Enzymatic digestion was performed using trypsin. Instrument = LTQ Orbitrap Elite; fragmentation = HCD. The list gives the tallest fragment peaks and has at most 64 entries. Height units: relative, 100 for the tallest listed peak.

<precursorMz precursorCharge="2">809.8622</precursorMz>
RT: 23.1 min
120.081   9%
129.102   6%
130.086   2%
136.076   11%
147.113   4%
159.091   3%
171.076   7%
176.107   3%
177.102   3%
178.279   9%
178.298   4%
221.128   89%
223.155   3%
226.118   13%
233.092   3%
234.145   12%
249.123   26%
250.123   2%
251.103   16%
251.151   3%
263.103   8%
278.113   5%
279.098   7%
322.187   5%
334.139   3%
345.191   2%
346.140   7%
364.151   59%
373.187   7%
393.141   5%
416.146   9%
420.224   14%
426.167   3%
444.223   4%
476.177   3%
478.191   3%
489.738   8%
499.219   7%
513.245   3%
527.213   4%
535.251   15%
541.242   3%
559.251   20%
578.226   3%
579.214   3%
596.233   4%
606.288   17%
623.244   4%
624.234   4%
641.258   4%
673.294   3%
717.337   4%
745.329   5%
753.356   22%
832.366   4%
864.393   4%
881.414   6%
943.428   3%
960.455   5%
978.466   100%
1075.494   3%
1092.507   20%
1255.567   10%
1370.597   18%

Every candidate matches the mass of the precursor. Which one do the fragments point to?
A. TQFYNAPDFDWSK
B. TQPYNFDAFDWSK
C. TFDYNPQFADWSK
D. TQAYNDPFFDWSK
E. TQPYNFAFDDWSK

TFDYNPQFADWSK, listed as C. The number of matched b and y ions is 4 for A, 5 for B, 16 for C, 4 for D and 4 for E.

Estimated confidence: 99%
Marked peaks: 120.081 (F immonium); 129.102 (y1-H2O); 130.086 (y1-NH3); 136.076 (Y immonium); 147.113 (y1); 159.091 (W immonium); 221.128 (a2); 226.118 (internal-PQ); 234.145 (y2); 249.123 (b2); 251.103 (internal-DY-CO); 263.103 (internal-FD); 278.113 (internal-YN); 279.098 (internal-DY); 334.139 (internal-FAD); 346.140 (b3-H2O); 364.151 (b3); 373.187 (internal-PQF); 393.141 (internal-DYN); 420.224 (y3); 426.167 (internal-FDY); 444.223 (internal-PQFA); 489.738 (y8(2+)); 499.219 (a4); 527.213 (b4); 535.251 (y4); 559.251 (internal-PQFAD); 606.288 (y5); 623.244 (b5-H2O); 624.234 (b5-NH3); 641.258 (b5); 745.329 (internal-PQFADW); 753.356 (y6); 864.393 (y7-NH3); 881.414 (y7); 960.455 (y8-H2O); 978.466 (y8); 1092.507 (y9); 1255.567 (y10); 1370.597 (y11)